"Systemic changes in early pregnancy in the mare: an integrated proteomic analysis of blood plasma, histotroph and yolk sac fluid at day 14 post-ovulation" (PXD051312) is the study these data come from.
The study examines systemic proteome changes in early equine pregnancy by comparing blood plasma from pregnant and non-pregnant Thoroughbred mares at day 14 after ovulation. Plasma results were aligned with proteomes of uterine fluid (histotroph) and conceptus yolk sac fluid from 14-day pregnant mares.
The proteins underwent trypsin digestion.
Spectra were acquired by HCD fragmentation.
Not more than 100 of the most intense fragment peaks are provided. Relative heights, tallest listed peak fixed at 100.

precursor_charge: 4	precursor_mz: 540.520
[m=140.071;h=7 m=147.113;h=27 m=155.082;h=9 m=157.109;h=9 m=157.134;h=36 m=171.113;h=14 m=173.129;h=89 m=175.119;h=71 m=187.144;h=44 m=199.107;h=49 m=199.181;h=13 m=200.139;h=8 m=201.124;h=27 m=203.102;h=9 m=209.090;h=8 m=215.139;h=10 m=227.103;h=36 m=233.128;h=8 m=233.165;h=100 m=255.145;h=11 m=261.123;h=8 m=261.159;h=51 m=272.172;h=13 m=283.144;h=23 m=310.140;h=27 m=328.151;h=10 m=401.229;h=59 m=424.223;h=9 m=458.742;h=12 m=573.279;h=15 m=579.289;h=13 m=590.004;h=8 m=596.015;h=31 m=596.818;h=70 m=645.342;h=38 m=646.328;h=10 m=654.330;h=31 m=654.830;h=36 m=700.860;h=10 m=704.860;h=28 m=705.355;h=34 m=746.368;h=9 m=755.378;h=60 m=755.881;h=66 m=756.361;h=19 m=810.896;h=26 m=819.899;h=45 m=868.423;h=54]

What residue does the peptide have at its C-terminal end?
R = arginine.

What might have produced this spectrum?
#1 IFYPETTDIYDRKNMPR (99%)

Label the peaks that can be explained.
* 233.165 = a2
* 175.119 = y1
* 596.818 = y9^2+
* 755.881 = y12^2+ iso1
* 755.378 = y12^2+
* 401.229 = y6^2+
* 868.423 = y14^2+
* 261.159 = b2
* 199.107 = internal PE-CO
* 819.899 = y13^2+
* 227.103 = internal PE
* 654.830 = y10^2+ iso1
* 654.330 = y10^2+
* 704.860 = y11^2+
* 310.140 = internal PET-H2O
* 810.896 = y13-H2O^2+
* 579.289 = y14^3+
* 272.172 = y2
* 458.742 = y7^2+
* 255.145 = y2-NH3
* 328.151 = internal PET
* 424.223 = b3
* 157.109 = y1-H2O
* 203.102 = internal TT
* 746.368 = y12-H2O^2+
* 261.123 = internal YP
* 233.128 = internal YP-CO
* 209.090 = internal PE-H2O